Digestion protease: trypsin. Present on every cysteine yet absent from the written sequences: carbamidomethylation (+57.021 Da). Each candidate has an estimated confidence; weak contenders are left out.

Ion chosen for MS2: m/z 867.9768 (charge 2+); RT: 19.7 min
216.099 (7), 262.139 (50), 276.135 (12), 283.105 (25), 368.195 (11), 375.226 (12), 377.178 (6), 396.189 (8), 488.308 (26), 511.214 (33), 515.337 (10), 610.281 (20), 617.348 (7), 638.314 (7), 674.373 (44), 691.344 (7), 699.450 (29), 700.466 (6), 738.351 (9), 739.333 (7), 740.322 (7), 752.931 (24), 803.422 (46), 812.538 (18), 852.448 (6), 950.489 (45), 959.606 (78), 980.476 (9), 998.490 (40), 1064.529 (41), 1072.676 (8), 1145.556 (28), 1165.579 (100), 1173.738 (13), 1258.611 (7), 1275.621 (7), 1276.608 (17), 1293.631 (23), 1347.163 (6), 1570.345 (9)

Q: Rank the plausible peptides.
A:
- ETPSM[Oxidation]TLFIALNLIR: 0.99

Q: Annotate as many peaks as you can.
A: 515.337 [y4], 699.450 [y6], 752.931 [y13^2], 812.538 [y7], 959.606 [y8], 1072.676 [y9], 1173.738 [y10]

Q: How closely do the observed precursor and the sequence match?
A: Theory gives m/z 867.9766; the error is then +0.3 ppm.

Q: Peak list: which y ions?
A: y4, y6, y7, y8, y9, y10 and y13.

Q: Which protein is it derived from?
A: Fumarate reductase iron-sulfur subunit (frdB, O06914, Helicobacter pylori), residues 33 to 47.

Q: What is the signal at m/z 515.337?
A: The peak at m/z 515.337 is assigned to y4, which represents the last 4 residues (NLIR), charge 1+.